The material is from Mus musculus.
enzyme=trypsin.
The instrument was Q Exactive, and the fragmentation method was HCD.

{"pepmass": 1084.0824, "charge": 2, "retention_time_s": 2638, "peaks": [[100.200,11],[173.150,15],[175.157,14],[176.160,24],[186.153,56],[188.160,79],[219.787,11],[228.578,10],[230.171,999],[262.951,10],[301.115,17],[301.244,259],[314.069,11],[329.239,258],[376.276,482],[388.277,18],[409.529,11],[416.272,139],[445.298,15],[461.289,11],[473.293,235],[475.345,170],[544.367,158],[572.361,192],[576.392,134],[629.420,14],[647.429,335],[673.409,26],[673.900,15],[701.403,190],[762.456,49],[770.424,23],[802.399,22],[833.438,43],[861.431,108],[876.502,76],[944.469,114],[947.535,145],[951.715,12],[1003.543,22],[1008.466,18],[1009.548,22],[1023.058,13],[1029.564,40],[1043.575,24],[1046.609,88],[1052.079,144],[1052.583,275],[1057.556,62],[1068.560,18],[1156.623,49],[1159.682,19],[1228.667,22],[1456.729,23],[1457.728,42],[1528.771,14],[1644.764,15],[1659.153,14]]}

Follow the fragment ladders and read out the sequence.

The precursor's neutral mass is 2166.150 Da, given m/z 1084.0824 and charge 2+.

Series: y; read from: C-terminus; start: water plus a proton (19.018):
y1 376.276: +357.258 = K(+229.16)
y2 475.345: +99.069 = V
y3 576.392: +101.047 = T
y4 647.429: +71.037 = A
y5 762.456: +115.027 = D
y6 876.502: +114.046 = N
y7 947.535: +71.033 = A
y8 1046.609: +99.074 = V
y9 1159.682: +113.073 = L/I
Delta mass, final y ion to intact peptide (MH+): 1007.48 = an unassigned stretch

The b-ion series, read from the N-terminus, with a start of 1.007 (one proton):
b1 329.239: +328.232 = V with the terminal +229.16
b2 416.272: +87.033 = S
b3 473.293: +57.021 = G
b4 572.361: +99.068 = V
b5 701.403: +129.042 = E
b6 861.431: +160.028 = C(+57.02)
b7 1008.466: +147.035 = M(+15.99)

(tmt)-VSGVEC(cam)M(ox)IVANDATVK(tmt) matches; calculated mass 2166.143 Da. Note that the steps do not separate L from I.

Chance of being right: 99%
Fragment annotation: y(1) 376.276 | y(2) 475.345 | y(3) 576.392 | y(4) 647.429 | y(5) 762.456 | y(6) 876.502 | y(7) 947.535 | y(8) 1046.609 | y(9) 1159.682 | b(1) 329.239 | b(2) 416.272 | b(3) 473.293 | b(4) 572.361 | b(5) 701.403 | b(6) 861.431 | b(7) 1008.466 | y(4)-H2O 629.420 | b(7)-CH4SO 944.469 | b(8)-CH4SO 1057.556 | b(9)-CH4SO 1156.623 | b(12)-CH4SO 1456.729 | a(1) 301.244 | a(2) 388.277 | a(3) 445.298 | a(4) 544.367 | a(5) 673.409 | a(6) 833.438 | precursor-CH4SO 2+ 1052.079 | internal-AND 301.115 | cleaved tag 230.171 | precursor-CH4SO 2+ iso1 1052.583